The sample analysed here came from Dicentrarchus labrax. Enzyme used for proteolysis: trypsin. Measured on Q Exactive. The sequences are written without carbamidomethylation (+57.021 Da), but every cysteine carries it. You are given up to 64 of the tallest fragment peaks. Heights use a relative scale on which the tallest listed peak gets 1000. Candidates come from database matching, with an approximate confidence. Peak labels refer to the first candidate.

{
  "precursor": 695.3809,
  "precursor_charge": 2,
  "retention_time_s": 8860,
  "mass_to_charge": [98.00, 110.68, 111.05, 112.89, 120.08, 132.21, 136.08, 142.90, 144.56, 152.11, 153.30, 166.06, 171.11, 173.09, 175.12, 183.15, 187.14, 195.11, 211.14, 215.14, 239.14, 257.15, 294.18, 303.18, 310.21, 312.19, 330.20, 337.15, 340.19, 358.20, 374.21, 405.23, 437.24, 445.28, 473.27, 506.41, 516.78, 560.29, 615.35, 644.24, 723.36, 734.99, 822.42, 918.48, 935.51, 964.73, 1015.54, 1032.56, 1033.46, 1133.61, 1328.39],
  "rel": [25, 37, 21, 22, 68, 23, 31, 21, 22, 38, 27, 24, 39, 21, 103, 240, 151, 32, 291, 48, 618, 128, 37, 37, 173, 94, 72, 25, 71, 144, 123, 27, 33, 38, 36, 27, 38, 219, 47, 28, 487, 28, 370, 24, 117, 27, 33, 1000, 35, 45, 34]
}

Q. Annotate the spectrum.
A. 175.12 y1 | 303.18 y2 | 374.21 y3 | 560.29 y4 | 723.36 y5 | 822.42 y6 | 935.51 y7 | 1032.56 y8 | 516.78 y8++ | 1133.61 y9 | 257.15 b2 | 358.20 b3 | 918.48 y7-NH3 | 1015.54 y8-NH3 | 239.14 b2-H2O | 340.19 b3-H2O | 437.24 b4-H2O | 330.20 a3 | 183.15 internal-PL-CO | 187.14 internal-LT-CO | 211.14 internal-PL | 215.14 internal-LT | 294.18 internal-LTP-H2O | 310.21 internal-PLV | 312.19 internal-LTP | 473.27 internal-PLVY | 136.08 immonium Y

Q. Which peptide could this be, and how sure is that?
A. [Acetyl]-TLTPLVYWAQR
Chance of being right: 0.99

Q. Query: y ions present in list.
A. y1, y2, y3, y4, y5, y6, y7, y8 and y9.

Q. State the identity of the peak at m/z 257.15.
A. m/z 257.15 is due to b2, that is, the first 2 residues (TL), charge 1+.